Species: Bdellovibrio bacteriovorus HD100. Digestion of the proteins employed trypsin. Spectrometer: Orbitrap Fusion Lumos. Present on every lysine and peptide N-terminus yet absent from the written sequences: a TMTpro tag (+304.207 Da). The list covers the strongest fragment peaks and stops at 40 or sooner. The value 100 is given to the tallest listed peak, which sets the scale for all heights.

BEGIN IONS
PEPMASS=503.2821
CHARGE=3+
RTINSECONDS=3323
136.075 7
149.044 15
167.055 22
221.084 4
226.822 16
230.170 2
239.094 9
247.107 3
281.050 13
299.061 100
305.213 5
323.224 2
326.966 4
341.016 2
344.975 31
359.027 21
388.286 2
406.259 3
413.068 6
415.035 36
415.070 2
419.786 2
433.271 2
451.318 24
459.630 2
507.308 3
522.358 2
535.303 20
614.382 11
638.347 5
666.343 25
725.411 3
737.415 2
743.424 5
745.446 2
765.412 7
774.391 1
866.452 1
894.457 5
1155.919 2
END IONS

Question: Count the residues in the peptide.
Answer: The peptide has 7 residues.

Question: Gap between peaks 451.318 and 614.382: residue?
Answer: Measured gap 163.064 versus residue mass 163.063: a match to tyrosine (Y).

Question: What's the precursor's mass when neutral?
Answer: In daltons, 1506.824, from (m/z − 1.00728) × 3.

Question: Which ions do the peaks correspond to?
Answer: 666.34 is b3, 451.32 is y1, 535.30 is b2, 614.38 is y2, 136.08 is imm Y, 765.41 is b4, 743.42 is y3, 638.35 is a3, 305.21 is cleaved tag, 894.46 is b5, 725.41 is y3-H2O, 406.26 is b1, 507.31 is a2, 737.42 is a4

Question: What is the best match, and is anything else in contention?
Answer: TEMVEYK
Certainty: firm, 99%

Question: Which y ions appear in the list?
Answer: y1, y2 and y3.